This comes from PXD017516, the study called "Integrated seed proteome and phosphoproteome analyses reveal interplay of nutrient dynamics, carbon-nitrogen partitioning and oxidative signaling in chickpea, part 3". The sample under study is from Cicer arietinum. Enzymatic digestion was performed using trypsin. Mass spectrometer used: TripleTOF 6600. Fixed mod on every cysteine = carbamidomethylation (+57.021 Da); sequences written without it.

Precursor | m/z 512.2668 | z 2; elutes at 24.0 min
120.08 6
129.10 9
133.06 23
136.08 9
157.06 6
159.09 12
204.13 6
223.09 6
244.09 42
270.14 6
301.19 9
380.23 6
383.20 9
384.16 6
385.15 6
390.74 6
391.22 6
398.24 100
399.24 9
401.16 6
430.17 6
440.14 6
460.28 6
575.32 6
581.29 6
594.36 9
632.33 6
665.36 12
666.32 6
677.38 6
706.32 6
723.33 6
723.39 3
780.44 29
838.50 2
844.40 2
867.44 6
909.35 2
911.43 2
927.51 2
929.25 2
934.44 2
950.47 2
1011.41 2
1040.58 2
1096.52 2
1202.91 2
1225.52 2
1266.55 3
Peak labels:
ion	m/z
y2+	204.13
y3+	301.19
y4+	398.24
y6+	594.36
y7+	780.44
b2+	244.09
b3+	430.17
y1-H2O+	129.10
b6-NH3+	706.32
imm. W	159.09
Top hit: DQWPVPPGK (secure, 98%)
PTMs: none
Molecular formula: C48H70N12O13
Mass error: +0.5 ppm
Explained intensity: 52%
Bonds covered: 5 of 8
Measured neutral mass: 1022.519 Da
Stretches of unproven order: D1-Q2, P4-V5, G8-K9